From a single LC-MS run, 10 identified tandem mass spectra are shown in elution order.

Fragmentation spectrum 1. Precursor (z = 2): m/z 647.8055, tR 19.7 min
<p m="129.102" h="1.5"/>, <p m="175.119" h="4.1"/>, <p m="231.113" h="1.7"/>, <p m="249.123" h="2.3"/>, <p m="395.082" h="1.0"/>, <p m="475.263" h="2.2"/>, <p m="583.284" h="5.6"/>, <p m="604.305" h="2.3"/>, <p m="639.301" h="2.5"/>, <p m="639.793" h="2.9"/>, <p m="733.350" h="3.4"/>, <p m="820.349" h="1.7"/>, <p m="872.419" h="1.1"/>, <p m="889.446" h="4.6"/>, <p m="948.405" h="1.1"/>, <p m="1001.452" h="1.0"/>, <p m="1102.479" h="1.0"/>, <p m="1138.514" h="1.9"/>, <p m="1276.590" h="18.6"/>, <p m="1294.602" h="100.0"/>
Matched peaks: p (1294.602) | y9++ (583.284) | y7 (889.446) | y1 (175.119) | y6 (733.350) | a2 (249.123) | y5 (604.305) | y4 (475.263) | b6 (820.349) | y7-NH3 (872.419) | b7 (948.405) | b9-H2O (1102.479)
Ranking: {"EFEREEQATR": 0.99}
Chemical formula: C53H83N17O21; Bond coverage: 7 of 9; Neutral mass: 1293.596 Da; Order not shown by the fragments: F2-E3, A8-T9

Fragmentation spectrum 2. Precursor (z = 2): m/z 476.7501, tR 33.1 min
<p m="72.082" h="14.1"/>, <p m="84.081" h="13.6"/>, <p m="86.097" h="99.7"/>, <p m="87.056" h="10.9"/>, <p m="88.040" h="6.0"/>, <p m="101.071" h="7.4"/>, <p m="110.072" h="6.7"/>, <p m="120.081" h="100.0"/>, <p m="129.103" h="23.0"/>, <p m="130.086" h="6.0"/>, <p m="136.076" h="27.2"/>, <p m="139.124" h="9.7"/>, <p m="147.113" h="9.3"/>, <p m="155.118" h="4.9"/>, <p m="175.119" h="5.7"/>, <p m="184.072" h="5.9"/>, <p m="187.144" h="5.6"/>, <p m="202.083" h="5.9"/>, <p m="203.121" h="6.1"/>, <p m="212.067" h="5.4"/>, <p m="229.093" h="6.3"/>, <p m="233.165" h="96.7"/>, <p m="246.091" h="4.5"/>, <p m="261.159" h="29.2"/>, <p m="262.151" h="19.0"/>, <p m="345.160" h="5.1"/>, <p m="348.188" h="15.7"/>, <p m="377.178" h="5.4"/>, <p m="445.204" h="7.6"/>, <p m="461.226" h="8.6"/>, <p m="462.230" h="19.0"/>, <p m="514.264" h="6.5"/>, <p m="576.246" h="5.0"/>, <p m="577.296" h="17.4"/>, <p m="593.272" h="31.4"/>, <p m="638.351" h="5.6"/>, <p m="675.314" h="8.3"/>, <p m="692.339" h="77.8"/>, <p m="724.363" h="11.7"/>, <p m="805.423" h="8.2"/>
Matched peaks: imm. F (120.081) | imm. L/I (86.097) | a2 (233.165) | b6 (692.339) | y5 (593.272) | b2 (261.159) | y1-H2O (129.103) | y4 (462.230) | y3 (348.188) | imm. V (72.082) | imm. K-NH3 (84.081) | imm. N (87.056) | y1 (147.113) | b6-NH3 (675.314) | y7 (805.423) | y4-NH3 (445.204) | y1-NH3 (130.086) | internal NS (202.083) | internal NS-H2O (184.072) | internal VMN (345.160) | y5-NH3 (576.246) | internal MN (246.091)
Ranking: {"FIVMNSNK": 0.99}
Chemical formula: C42H69N11O12S; Bond coverage: 7 of 7; Neutral mass: 951.486 Da; Order not shown by the fragments: none

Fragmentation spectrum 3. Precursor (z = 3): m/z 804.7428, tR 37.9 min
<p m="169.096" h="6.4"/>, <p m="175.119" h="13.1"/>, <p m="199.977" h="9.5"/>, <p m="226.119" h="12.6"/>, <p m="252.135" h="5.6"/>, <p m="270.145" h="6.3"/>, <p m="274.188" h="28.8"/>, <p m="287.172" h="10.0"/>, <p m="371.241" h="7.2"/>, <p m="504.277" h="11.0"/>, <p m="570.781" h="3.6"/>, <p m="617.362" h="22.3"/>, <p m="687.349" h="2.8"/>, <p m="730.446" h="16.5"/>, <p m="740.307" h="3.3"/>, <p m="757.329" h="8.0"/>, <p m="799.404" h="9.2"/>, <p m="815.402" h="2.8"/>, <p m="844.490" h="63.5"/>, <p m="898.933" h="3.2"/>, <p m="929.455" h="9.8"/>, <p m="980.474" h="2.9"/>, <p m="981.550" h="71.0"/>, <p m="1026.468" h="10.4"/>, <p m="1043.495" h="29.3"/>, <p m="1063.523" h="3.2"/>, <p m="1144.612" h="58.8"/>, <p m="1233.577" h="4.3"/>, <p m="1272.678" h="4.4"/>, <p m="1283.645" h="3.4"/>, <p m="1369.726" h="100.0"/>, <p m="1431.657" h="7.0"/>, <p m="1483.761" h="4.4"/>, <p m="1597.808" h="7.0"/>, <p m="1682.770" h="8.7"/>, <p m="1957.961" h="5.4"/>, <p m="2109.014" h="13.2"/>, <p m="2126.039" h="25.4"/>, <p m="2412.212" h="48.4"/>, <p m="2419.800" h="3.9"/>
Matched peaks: y11 (1369.726) | y8 (981.550) | y7 (844.490) | y9 (1144.612) | p (2412.212) | b10 (1043.495) | y2 (274.188) | y18 (2126.039) | y5 (617.362) | y6 (730.446) | y18-NH3 (2109.014) | y1 (175.119) | internal PQ (226.119) | y4 (504.277) | b10-NH3 (1026.468) | b3 (287.172) | b9 (929.455) | y13++ (799.404) | b15 (1682.770) | y13 (1597.808) | b13 (1431.657) | b2-NH3 (169.096) | b3-NH3 (270.145) | y16 (1957.961) | y10 (1272.678) | y12 (1483.761) | b11++ (570.781) | y18++ (1063.523) | b7 (687.349) | b8 (815.402)
Ranking: {"KGTPATMQNNPQYHNIITEVR": 0.99}
Chemical formula: C103H166N32O33S; Bond coverage: 15 of 20; Neutral mass: 2411.207 Da; Order not shown by the fragments: K1-T3, P4-A5, T6-M7, T18-E19

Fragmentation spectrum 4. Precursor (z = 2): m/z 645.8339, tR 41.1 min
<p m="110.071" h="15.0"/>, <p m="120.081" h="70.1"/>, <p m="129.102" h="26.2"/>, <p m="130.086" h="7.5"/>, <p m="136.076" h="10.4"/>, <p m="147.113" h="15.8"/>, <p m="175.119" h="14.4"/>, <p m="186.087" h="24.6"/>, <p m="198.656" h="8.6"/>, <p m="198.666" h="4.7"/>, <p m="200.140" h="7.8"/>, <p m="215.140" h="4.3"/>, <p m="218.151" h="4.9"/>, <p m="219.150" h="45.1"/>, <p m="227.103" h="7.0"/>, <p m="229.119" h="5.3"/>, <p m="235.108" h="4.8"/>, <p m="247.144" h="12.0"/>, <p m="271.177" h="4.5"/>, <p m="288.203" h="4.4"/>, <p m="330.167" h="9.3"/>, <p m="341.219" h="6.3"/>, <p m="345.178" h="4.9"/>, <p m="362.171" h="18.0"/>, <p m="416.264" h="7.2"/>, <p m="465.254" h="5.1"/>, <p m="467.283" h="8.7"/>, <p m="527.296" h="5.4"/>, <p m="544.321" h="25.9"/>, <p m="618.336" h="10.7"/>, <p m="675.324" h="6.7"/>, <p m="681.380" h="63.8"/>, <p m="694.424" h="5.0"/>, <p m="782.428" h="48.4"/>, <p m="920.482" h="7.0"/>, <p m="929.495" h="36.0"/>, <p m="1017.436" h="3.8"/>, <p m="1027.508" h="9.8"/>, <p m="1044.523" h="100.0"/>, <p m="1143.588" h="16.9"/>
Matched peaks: y8 (1044.523) | imm. F (120.081) | y5 (681.380) | y6 (782.428) | a2 (219.150) | y7 (929.495) | y4 (544.321) | b3 (362.171) | y9 (1143.588) | imm. H (110.071) | y1 (175.119) | b2 (247.144) | y3 (416.264) | y4-NH3 (527.296) | y7++ (465.254) | y2-NH3 (271.177) | y2 (288.203)
Ranking: {"FVDFTHQQLR": 0.99}
Chemical formula: C59H87N17O16; Bond coverage: 9 of 9; Neutral mass: 1289.653 Da; Order not shown by the fragments: none

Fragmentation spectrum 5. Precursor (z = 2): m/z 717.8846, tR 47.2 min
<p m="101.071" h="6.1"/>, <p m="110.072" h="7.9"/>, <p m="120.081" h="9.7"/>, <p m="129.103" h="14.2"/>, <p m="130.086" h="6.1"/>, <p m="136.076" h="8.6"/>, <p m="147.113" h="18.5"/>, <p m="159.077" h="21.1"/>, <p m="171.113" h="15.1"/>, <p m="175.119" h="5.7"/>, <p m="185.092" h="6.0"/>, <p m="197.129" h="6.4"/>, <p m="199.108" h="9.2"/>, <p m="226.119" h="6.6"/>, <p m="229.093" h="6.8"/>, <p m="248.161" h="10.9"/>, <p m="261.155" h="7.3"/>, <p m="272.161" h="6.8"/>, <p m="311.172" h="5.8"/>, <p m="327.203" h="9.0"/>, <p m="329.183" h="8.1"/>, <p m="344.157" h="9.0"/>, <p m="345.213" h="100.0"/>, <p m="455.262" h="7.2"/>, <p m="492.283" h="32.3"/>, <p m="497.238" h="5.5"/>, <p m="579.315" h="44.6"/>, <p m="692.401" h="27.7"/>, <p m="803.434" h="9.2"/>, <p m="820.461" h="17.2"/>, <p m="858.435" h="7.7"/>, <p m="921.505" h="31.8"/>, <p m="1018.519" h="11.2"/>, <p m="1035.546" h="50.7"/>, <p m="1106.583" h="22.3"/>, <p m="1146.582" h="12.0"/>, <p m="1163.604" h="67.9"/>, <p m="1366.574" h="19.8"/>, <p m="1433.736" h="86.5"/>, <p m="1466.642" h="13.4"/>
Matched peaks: y3 (345.213) | y11 (1163.604) | y9 (1035.546) | y5 (579.315) | y4 (492.283) | y8 (921.505) | y6 (692.401) | y10 (1106.583) | b2 (159.077) | y1 (147.113) | y7 (820.461) | internal GL (171.113) | y1-H2O (129.103) | y11-NH3 (1146.582) | y9-NH3 (1018.519) | y2 (248.161) | imm. F (120.081) | y7-NH3 (803.434) | internal PT (199.108) | internal NTQ (344.157) | y3-H2O (327.203) | b4 (329.183) | b3 (272.161) | y1-NH3 (130.086) | imm. Q (101.071) | b4-H2O (311.172) | b6-NH3 (497.238)
Ranking: {"TGLGANTQISFPTK": 0.99}
Chemical formula: C63H103N17O21; Bond coverage: 12 of 13; Neutral mass: 1433.755 Da; Order not shown by the fragments: T1-G2

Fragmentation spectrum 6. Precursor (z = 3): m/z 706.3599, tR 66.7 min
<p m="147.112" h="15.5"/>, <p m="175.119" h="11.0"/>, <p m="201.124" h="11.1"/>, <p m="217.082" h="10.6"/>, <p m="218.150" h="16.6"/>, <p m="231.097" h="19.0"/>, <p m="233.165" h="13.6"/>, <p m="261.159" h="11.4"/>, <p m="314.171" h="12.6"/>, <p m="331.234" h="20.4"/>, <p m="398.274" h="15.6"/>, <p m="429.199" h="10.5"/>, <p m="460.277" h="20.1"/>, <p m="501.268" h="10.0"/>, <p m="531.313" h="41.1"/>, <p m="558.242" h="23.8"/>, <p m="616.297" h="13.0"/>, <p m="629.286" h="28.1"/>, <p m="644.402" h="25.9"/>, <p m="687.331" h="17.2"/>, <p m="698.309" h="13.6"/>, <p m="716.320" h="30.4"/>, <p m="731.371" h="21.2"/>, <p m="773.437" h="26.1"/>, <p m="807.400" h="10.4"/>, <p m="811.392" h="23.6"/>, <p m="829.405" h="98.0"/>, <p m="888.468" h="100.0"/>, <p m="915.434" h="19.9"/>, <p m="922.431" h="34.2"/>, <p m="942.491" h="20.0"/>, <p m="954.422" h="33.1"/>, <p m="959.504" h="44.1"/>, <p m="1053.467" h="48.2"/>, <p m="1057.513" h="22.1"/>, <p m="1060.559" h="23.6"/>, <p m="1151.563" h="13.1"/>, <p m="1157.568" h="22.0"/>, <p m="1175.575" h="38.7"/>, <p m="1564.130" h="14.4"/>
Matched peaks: y8 (888.468) | b9 (829.405) | y9 (959.504) | y5 (531.313) | y11 (1175.575) | b8 (716.320) | b7 (629.286) | y7 (773.437) | y6 (644.402) | y10 (1060.559) | b9-H2O (811.392) | b11 (1057.513) | y11-H2O (1157.568) | y3 (331.234) | y4 (460.277) | b10 (942.491) | y2 (218.150) | y1 (147.112) | b8-H2O (698.309) | internal EIA (314.171) | y2-NH3 (201.124) | internal DT (217.082) | internal ADEI (429.199)
Ranking: {"AAADKGDSLLDTADEIAEIAK": 0.99}
Chemical formula: C89H149N23O36; Bond coverage: 14 of 20; Neutral mass: 2116.058 Da; Order not shown by the fragments: A1-D7

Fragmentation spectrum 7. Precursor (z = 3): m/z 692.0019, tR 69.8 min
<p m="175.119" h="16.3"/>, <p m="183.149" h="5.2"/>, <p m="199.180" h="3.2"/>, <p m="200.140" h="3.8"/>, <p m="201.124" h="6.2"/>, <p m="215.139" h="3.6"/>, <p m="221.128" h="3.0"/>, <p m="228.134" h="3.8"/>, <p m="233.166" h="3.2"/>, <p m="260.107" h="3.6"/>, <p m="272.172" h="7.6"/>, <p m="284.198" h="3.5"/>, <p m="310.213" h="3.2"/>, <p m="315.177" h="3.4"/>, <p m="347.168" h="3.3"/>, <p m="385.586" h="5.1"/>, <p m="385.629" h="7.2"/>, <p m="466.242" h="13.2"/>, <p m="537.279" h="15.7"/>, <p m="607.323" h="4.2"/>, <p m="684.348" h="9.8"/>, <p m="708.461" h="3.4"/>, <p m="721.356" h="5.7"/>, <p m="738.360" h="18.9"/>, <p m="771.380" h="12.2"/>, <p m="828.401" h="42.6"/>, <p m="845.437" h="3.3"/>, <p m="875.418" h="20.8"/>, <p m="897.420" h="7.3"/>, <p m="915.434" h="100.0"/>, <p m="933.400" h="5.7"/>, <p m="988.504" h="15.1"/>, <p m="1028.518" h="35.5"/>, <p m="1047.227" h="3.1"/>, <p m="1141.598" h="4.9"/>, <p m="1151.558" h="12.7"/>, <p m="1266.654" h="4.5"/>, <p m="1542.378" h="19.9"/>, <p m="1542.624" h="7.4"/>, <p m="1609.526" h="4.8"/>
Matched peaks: y9 (915.434) | y8 (828.401) | y10 (1028.518) | y1 (175.119) | y5 (537.279) | y4 (466.242) | y7 (771.380) | y6 (684.348) | y9-H2O (897.420) | internal IS (201.124) | b9 (933.400) | y11 (1141.598) | b3 (260.107)
Ranking: {"GAMC(+57.02)VNTAQIISGSFASFGR": 0.99}
Chemical formula: C88H140N26O28S2; Bond coverage: 10 of 19; Neutral mass: 2072.984 Da; Order not shown by the fragments: G1-M3, C4-Q9, S17-G19
Likely also present: LGYSSANDLYLHMFIGDR (3+, m/z 691.34): y3 (347.168) | y5 (607.323) | y6 (738.360) | y7 (875.418) | y8 (988.504)

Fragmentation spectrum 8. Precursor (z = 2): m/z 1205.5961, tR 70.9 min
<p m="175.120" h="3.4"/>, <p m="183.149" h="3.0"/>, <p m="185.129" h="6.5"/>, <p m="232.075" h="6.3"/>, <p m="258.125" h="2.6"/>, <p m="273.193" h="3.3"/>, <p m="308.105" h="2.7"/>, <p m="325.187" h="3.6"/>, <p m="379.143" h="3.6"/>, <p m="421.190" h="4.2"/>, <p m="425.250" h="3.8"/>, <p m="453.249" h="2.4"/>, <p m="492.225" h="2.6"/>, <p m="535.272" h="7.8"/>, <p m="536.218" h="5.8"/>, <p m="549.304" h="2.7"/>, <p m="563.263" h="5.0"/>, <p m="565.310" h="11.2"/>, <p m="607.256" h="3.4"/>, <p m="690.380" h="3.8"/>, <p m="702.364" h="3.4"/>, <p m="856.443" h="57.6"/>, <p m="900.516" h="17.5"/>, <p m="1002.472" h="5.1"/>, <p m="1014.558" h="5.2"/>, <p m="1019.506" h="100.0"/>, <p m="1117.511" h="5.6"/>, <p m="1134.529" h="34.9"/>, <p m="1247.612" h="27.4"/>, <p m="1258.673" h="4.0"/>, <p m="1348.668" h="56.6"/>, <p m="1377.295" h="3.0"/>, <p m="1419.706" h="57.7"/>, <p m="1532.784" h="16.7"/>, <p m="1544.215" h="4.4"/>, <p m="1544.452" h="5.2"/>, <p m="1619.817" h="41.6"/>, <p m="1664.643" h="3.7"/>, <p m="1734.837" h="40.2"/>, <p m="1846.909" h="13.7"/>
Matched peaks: y9 (1019.506) | y13 (1419.706) | y8 (856.443) | y12 (1348.668) | y15 (1619.817) | y16 (1734.837) | y10 (1134.529) | y11 (1247.612) | y14 (1532.784) | y5 (565.310) | a5 (535.272) | b2 (185.129) | internal AC(+57.02) (232.075) | internal C(+57.02)FLD (536.218) | y10-NH3 (1117.511) | y9-NH3 (1002.472) | b5 (563.263) | internal C(+57.02)FL (421.190) | internal AC(+57.02)F (379.143) | y1 (175.120) | y6 (702.364) | internal C(+57.02)F (308.105) | internal AC(+57.02)FL (492.225)
Ranking: {"LAAC(+57.02)FLDSLATLDYPGHGYGIR": 0.99}
Chemical formula: C109H164N28O32S; Bond coverage: 14 of 21; Neutral mass: 2409.178 Da; Order not shown by the fragments: L1-A2, A3-F5, P15-G16, G18-I21

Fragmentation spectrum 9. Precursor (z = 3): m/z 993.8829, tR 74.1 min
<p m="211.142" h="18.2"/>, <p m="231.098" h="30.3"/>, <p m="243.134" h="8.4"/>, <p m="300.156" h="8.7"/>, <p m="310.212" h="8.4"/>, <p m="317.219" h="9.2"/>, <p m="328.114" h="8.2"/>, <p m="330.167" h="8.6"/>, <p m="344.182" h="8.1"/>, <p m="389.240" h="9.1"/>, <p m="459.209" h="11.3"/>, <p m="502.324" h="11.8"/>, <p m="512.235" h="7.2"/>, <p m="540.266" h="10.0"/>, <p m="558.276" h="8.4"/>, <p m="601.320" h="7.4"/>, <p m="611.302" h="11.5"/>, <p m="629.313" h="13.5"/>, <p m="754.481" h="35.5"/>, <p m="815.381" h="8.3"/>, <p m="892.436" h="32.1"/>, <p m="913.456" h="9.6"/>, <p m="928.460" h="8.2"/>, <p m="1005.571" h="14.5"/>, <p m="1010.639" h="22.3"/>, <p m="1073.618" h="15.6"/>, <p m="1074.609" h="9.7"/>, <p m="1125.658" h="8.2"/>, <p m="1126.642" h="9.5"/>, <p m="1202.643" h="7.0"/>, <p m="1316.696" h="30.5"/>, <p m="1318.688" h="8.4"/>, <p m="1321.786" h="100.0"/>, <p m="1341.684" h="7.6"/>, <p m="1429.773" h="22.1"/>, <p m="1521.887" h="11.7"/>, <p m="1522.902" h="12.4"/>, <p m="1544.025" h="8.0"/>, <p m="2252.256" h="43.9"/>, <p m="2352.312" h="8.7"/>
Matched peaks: y13 (1321.786) | y21 (2252.256) | y7 (754.481) | b2 (231.098) | y10 (1010.639) | internal PI (211.142) | b6 (629.313) | y15 iso1 (1522.902) | y15 (1521.887) | b6-H2O (611.302) | y21++ (1126.642) | y3 (317.219) | internal LEG (300.156) | internal VPI (310.212) | internal EL (243.134) | y11 (1125.658) | b3 (344.182) | a6 (601.320) | b5-H2O (512.235)
Ranking: {"TELEGVVPIVC(+57.02)NFSLPVDAGKPIQVLGK": 0.90}
Chemical formula: C135H223N33O40S; Bond coverage: 10 of 27; Neutral mass: 2978.627 Da; Order not shown by the fragments: T1-E2, E4-V6, P8-F13, S14-L15, P16-V17, A19-K21, P22-V25, L26-K28

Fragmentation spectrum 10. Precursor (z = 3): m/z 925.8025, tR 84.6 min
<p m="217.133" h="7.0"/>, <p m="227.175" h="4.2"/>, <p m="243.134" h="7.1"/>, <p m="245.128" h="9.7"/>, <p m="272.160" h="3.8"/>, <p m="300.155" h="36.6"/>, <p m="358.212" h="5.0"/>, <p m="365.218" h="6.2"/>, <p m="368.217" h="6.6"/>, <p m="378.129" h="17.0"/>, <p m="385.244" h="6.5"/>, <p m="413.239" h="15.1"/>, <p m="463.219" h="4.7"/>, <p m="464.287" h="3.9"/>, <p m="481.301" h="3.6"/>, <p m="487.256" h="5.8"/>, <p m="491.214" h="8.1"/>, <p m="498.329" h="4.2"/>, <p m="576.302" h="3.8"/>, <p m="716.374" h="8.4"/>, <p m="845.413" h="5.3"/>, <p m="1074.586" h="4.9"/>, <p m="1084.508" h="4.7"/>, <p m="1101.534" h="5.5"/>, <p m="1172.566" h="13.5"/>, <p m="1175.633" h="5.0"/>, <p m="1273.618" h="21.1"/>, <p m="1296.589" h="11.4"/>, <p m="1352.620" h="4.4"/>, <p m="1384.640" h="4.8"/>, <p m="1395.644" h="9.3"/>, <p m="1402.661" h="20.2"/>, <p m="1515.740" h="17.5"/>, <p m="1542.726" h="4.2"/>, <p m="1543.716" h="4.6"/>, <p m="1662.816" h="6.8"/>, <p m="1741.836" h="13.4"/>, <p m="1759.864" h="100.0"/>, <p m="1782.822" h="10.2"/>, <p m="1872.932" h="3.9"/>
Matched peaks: y15 (1759.864) | b3 (300.155) | y11 (1273.618) | y12 (1402.661) | y13 (1515.740) | internal FDD (378.129) | b4 (413.239) | y10 (1172.566) | y15-H2O (1741.836) | internal PF (245.128) | y6 (716.374) | internal LFDD (491.214) | internal EL (243.134) | internal PF-CO (217.133) | y14 (1662.816) | a4 (385.244) | y3 (365.218) | internal PFLE (487.256) | y9 (1101.534) | y7 (845.413) | internal IPF (358.212) | y12-H2O (1384.640) | y9-NH3 (1084.508) | internal LL (227.175) | y4 (464.287) | y16 (1872.932) | a3 (272.160)
Ranking: {"LGELLFDDIPFLETAQQEHDVFAK": 0.99}
Chemical formula: C128H191N29O40; Bond coverage: 14 of 23; Neutral mass: 2774.386 Da; Order not shown by the fragments: L1-E3, L5-D8, H19-D20, F22-K24

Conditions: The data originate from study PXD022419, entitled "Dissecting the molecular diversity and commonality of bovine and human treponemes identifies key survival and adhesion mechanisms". Sample conditions: organism: Treponema phagedenis; material: cell pellet. The peptides result from digestion with trypsin. The instrument used was Q Exactive.